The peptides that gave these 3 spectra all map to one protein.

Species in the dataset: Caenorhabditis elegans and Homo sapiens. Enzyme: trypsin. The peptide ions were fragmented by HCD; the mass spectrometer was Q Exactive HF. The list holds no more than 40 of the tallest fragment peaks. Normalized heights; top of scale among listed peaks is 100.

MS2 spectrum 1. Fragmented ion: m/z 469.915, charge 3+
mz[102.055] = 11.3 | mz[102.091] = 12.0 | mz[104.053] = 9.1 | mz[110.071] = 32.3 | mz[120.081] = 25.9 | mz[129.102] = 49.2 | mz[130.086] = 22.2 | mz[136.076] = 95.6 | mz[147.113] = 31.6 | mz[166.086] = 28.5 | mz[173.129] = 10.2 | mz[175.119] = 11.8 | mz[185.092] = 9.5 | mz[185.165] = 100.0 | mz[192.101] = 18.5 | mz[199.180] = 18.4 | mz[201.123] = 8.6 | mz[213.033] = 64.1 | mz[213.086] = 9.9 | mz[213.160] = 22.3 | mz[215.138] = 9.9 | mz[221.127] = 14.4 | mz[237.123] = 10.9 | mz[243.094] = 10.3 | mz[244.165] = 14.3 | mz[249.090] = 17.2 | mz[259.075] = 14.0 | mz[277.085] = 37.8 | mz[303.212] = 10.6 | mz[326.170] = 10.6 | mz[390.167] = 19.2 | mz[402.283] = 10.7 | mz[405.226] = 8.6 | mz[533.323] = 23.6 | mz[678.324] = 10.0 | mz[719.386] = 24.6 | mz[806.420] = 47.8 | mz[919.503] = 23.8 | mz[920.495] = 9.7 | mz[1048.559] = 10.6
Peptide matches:
1) LVM(+15.99)ELSGEMVRK | very high, 99%
Peak labels: 147.11 is y1; 303.21 is y2; 402.28 is y3; 533.32 is y4; 719.39 is y6; 806.42 is y7; 919.50 is y8; 213.16 is b2; 129.10 is y1-H2O; 130.09 is y1-NH3; 185.17 is a2; 390.17 is int(M(+15.99)EL); 102.06 is E immonium; 104.05 is M immonium

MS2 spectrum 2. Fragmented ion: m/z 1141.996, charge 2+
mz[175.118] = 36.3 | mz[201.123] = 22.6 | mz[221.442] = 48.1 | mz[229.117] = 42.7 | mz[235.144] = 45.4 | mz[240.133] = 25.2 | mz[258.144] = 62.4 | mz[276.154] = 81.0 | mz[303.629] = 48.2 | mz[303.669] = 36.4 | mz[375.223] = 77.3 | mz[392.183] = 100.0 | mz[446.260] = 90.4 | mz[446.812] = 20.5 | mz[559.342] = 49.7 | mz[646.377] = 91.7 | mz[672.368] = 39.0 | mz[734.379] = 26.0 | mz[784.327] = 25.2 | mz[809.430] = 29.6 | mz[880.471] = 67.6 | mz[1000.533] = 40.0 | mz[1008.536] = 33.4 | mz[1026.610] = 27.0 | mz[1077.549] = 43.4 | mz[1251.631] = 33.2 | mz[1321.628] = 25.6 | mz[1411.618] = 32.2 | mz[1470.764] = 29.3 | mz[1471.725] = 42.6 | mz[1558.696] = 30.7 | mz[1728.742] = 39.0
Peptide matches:
1) LDYVSM(+15.99)M(+15.99)C(+57.02)NEQAYSLAVEK | very high, 99%
Peak labels: 276.15 is y2; 375.22 is y3; 446.26 is y4; 559.34 is y5; 646.38 is y6; 809.43 is y7; 880.47 is y8; 1008.54 is y9; 1251.63 is y11; 1558.70 is y13; 229.12 is b2; 392.18 is b3; 258.14 is y2-H2O; 1728.74 is y15-CH4SO; 201.12 is a2

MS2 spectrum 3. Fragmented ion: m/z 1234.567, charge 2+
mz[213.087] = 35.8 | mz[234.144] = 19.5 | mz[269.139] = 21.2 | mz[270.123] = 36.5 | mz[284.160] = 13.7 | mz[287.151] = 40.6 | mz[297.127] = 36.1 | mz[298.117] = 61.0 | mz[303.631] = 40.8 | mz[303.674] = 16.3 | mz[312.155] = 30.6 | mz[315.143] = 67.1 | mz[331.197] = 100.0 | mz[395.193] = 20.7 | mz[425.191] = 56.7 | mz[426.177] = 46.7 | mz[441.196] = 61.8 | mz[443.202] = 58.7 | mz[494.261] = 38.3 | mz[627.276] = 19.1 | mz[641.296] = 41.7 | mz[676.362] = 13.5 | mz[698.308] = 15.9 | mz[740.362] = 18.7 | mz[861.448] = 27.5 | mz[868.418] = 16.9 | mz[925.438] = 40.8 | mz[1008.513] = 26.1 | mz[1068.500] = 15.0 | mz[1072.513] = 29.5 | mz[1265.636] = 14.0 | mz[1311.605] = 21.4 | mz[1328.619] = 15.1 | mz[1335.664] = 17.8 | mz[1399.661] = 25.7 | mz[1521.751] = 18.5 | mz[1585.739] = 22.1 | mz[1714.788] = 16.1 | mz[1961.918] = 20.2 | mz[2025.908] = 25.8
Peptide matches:
1) QWQPDVEWAQQFGGAVM(+15.99)YPSK | very high, 99%
Peak labels: 234.14 is y2; 331.20 is y3; 494.26 is y4; 641.30 is y5; 740.36 is y6; 868.42 is y8; 925.44 is y9; 1072.51 is y10; 1328.62 is y12; 1399.66 is y13; 1585.74 is y14; 1714.79 is y15; 2025.91 is y18; 315.14 is b2; 443.20 is b3; 676.36 is y6-CH4SO; 861.45 is y9-CH4SO; 1008.51 is y10-CH4SO; 1311.61 is y12-NH3; 1335.66 is y13-CH4SO; 1521.75 is y14-CH4SO; 1068.50 is y19-H2O^2; 298.12 is b2-NH3; 425.19 is b3-H2O; 426.18 is b3-NH3; 287.15 is a2; 213.09 is int(PD); 312.16 is int(PDV); 441.20 is int(PDVE); 627.28 is int(PDVEW); 698.31 is int(PDVEWA)

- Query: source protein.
  NADH dehydrogenase [ubiquinone] iron-sulfur protein 2, mitochondrial (NDUFS2, O75306, Homo sapiens).

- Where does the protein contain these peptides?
  QWQPDVEWAQQFGGAVMYPSK (36-56), LVMELSGEMVRK (97-108), LDYVSMMCNEQAYSLAVEK (139-157).

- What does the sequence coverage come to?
  52 of 463 amino acid residues (11%).